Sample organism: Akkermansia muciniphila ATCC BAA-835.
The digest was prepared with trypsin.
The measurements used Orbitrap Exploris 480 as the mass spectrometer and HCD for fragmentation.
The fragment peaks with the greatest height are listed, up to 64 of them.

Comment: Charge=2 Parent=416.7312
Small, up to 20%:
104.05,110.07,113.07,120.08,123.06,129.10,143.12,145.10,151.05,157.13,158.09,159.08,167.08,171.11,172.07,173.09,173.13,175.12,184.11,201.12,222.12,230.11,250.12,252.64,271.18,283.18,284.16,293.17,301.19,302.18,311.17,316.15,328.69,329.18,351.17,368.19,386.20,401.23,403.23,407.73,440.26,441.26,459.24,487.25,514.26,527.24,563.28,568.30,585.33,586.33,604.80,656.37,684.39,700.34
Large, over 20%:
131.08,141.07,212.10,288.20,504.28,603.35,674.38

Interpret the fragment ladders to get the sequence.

For the precursor at m/z 416.7312 in charge state 2+, the neutral mass is 831.448 Da.

y series, C-terminal end first, starting from the mass of water plus a proton (19.018):
y1 175.12: +156.10 = R
y2 288.20: +113.08 = L/I
y3 403.23: +115.03 = D
y4 504.28: +101.05 = T
y5 603.35: +99.07 = V
y6 674.38: +71.03 = A
MH+ exceeds the last y ion by 158.08, corresponding to a gap that may be A + S, or G + T (this step gives no order)

b ladder, starting at 1.007 for a proton, read from the N-terminus:
b2 159.08: +158.07 = a gap that may be A + S, or G + T (this step gives no order)
b3 230.11: +71.03 = A
b4 329.18: +99.07 = V

Together the steps give [gap 158.07]AVTDLR, with each open stretch written as its mass. L is written for L/I.

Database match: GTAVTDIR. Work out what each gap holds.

158.07 = GT (calculated 158.069)
The whole peptide comes to 831.445 Da, against 831.448 measured.

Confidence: 99%
Fragment ions: 131.08 -> a2 | 141.07 -> b2-H2O | 143.12 -> AV-CO internal | 145.10 -> TA-CO internal | 158.09 -> y1-NH3 | 159.08 -> b2 | 171.11 -> AV internal | 173.09 -> TA internal | 173.13 -> VT-CO internal | 175.12 -> y1 | 201.12 -> VT internal | 212.10 -> b3-H2O | 230.11 -> b3 | 252.64 -> y4++ | 271.18 -> y2-NH3 | 288.20 -> y2 | 293.17 -> y5-H2O++ | 301.19 -> a4 | 302.18 -> y5++ | 311.17 -> b4-H2O | 316.15 -> VTD internal | 328.69 -> y6-H2O++ | 329.18 -> b4 | 386.20 -> y3-NH3 | 403.23 -> y3 | 407.73 -> precursor-H2O++ | 487.25 -> y4-NH3 | 504.28 -> y4 | 527.24 -> b6-H2O | 585.33 -> y5-H2O | 586.33 -> y5-NH3 | 603.35 -> y5 | 656.37 -> y6-H2O | 674.38 -> y6